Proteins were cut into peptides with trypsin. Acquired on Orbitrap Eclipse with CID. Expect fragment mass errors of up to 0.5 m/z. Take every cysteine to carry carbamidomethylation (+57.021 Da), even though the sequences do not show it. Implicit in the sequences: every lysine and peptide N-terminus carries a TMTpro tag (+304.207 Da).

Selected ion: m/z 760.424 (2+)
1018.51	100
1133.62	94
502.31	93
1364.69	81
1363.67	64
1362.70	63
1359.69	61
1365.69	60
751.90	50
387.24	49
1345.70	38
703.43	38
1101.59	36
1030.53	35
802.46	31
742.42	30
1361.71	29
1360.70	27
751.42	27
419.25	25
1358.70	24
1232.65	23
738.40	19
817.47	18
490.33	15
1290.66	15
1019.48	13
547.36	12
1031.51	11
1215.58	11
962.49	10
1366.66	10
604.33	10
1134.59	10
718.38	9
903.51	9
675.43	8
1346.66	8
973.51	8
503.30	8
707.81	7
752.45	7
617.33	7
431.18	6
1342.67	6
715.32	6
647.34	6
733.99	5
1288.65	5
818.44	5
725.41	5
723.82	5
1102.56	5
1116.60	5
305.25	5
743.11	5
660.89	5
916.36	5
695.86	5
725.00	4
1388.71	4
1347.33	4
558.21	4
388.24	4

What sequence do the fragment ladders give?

A neutral mass of 1518.833 Da follows from the precursor at m/z 760.424 with charge 2+.

y ions, from the C-terminus, starting at water plus a proton (19.018):
y 387.24: +368.22 = an unresolved gap
y 502.31: +115.07 = D
y 617.33: +115.02 = D
y 718.38: +101.05 = T
y 817.47: +99.09 = V
y 916.36: +98.89 = V
y 973.51: +57.15 = G
y 1030.53: +57.02 = G
y 1101.59: +71.06 = A
Remainder from the last y ion to MH+: 418.25 = N with the terminal +304.21

Take a proton (1.007) as the start and read the b series from the N-terminus:
b1 419.25: +418.24 = N with the terminal +304.21
b2 490.33: +71.08 = A
b3 547.36: +57.03 = G
b4 604.33: +56.97 = G
b5 703.43: +99.10 = V
b6 802.46: +99.03 = V
b7 903.51: +101.05 = T
b8 1018.51: +115.00 = D
b9 1133.62: +115.11 = D
b10 1232.65: +99.03 = V
b11 1345.70: +113.05 = L/I
(MH+ - H2O) less the final b ion: 156.13 = R

The match is the peptide NAGGVVTDDVIR. Its calculated mass is 1518.833 Da. These steps cannot tell L from I.

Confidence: 0.99
Marked peaks: 387.24 = y(3), 388.24 = y(3) iso1, 419.25 = b(1), 490.33 = b(2), 502.31 = y(4), 503.30 = y(4) iso1, 547.36 = b(3), 604.33 = b(4), 617.33 = y(5), 675.43 = a(5), 703.43 = b(5), 718.38 = y(6), 751.90 = prec-H2O 2+, 802.46 = b(6), 817.47 = y(7), 818.44 = y(7) iso1, 903.51 = b(7), 916.36 = y(8), 973.51 = y(9), 1018.51 = b(8), 1019.48 = b(8) iso1, 1030.53 = y(10), 1031.51 = y(10) iso1, 1101.59 = y(11), 1102.56 = y(11) iso1, 1116.60 = b(9)-NH3, 1133.62 = b(9), 1134.59 = b(9) iso1, 1215.58 = b(10)-NH3, 1232.65 = b(10), 1345.70 = b(11), 1346.66 = b(11) iso1